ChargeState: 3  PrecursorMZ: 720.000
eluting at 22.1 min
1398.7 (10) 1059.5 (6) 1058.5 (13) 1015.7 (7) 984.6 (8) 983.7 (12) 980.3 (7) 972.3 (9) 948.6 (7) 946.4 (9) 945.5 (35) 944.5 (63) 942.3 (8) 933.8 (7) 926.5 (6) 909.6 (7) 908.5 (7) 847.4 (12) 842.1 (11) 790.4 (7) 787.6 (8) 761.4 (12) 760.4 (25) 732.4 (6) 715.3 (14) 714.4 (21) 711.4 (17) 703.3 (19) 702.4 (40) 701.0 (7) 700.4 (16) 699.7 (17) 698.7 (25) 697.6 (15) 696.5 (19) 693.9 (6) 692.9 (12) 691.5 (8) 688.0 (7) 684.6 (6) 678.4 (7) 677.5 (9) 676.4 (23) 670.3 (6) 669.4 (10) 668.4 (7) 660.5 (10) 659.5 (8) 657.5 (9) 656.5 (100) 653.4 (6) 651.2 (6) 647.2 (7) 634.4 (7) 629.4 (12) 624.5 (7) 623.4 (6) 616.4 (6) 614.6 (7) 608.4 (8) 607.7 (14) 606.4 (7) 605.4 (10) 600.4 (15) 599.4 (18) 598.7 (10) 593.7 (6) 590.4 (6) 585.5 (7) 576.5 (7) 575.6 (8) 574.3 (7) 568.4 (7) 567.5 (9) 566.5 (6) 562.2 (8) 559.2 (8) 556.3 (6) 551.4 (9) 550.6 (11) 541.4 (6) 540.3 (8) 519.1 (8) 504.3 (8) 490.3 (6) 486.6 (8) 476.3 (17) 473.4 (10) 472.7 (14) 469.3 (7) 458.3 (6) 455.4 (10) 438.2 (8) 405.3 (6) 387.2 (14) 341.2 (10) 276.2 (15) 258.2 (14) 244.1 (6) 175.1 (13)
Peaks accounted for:
276.2	y2 +EK
405.3	y3 +E
605.4	y5 +EA
676.4	y6 +A
790.4	y7 +N
847.4	y8 +G
944.5	y9 +P
472.7	y9^2+
1058.5	y10 +N
1398.7	y13 +PDK
1015.7	y18^2+
623.4	b5
760.4	b6 +H
607.7	b10^2+
656.5	b11^2+ +P
258.2	y2-H2O
387.2	y3-H2O
926.5	y9-H2O
476.3	y4 or b4
842.1	y15^2+ or b15^2+
714.4	precursor-H2O^3+
677.5	y6 13C
761.4	b6 13C
945.5	y9 13C
1059.5	y10 13C
Hits:
* KAM(ox)EFHPDKNPGNAEAEEK - 99%
Modifications: oxidation on M3
Explained intensity: 40%
Backbone bonds with an ion: 11 of 18
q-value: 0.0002
Order not fixed by the main ion series: A2-F5, P7-K9, E15-A16, E18-K19

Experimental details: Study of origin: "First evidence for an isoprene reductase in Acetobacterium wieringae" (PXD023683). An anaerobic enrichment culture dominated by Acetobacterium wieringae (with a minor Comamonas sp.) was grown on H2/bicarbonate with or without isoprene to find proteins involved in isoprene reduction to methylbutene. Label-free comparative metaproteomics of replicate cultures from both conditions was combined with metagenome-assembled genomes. Sample details: organism: enrichment culture (Acetobacterium wieringae and Comamonas sp.); material: cells; medium: H2/bicarbonate minimal medium; treatment: isoprene; time: 10 days. Enzymatic digestion was performed using trypsin. Tandem mass spectra were obtained on Orbitrap Fusion Lumos by means of HCD fragmentation. Fragment tolerance: 0.5 m/z.